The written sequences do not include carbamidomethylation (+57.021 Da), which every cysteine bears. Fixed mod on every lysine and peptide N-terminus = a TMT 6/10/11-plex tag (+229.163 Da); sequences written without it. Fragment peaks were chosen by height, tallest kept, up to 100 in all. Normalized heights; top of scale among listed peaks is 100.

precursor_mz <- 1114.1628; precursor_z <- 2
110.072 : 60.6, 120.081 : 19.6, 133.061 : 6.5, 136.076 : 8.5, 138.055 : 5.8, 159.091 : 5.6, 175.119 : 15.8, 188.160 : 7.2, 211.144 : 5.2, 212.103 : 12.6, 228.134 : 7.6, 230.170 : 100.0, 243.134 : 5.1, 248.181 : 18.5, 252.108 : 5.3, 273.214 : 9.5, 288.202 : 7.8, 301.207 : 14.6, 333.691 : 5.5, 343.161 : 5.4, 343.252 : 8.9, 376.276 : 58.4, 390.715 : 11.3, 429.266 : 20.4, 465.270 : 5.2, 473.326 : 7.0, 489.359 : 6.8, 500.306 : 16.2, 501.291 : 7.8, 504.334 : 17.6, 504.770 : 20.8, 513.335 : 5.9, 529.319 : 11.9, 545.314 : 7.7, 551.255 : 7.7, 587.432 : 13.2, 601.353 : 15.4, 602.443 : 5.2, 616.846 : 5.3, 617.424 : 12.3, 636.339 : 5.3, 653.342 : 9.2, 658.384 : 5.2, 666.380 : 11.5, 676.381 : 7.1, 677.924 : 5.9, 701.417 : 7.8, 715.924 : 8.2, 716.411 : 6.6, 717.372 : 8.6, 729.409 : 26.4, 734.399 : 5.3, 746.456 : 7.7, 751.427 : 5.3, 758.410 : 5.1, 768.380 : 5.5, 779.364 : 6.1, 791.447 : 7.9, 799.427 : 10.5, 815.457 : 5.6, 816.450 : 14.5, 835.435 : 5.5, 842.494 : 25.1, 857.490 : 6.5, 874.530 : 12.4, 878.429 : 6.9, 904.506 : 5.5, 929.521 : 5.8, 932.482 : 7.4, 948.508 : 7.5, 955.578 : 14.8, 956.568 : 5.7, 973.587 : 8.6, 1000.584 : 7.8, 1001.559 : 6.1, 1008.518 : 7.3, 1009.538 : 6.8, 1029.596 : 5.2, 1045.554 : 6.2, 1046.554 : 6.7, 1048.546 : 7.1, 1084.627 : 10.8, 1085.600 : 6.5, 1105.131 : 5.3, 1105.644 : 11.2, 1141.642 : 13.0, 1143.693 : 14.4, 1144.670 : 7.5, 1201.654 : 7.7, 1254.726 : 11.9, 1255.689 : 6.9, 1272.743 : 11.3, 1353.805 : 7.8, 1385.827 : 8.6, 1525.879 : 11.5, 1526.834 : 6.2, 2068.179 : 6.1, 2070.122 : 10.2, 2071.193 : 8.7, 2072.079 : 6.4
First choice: AQATQLLEGLVQELQK 99%
Mods: only the fixed ones
Elemental formula: C93[13C]8H173N23[15N]2O30
Precursor mass error: +5.4 ppm
Explained intensity: 42%
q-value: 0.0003
Protein match: Signal transducer and activator of transcription 5A (STAT5A, P42229)
Protein's organism: Homo sapiens
Stretches of unproven order: none
Annotated peaks: 230.170 is cleaved tag; 376.276 is y(1)+; 729.409 is b(5)+; 842.494 is b(6)+; 429.266 is b(2)+; 504.334 is y(2)+; 500.306 is b(3)+; 601.353 is b(4)+; 955.578 is b(7)+; 301.207 is b(1)+; 1143.693 is y(8)+; 1141.642 is b(9)+; 874.530 is y(5)+; 617.424 is y(3)+; 1254.726 is b(10)+; 1272.743 is y(9)+; 1105.644 is parent-NH3++; 1084.627 is b(8)+; 273.214 is a(1)+; 973.587 is y(6)+; 1385.827 is y(10)+; 701.417 is a(5)+; 1353.805 is b(11)+; 746.456 is y(4)+; 857.490 is y(5)-NH3+; 956.568 is y(6)-NH3+

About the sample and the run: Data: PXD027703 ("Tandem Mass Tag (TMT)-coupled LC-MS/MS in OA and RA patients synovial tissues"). Derived from Homo sapiens. The sample: run type: fraction series; material: synovial tissue; mixed groups: rheumatoid arthritis pools and osteoarthritis pools; extract: high pH reversed-phase peptide fraction. Proteins were cut into peptides with trypsin. Instrument = Q Exactive; fragmentation = HCD.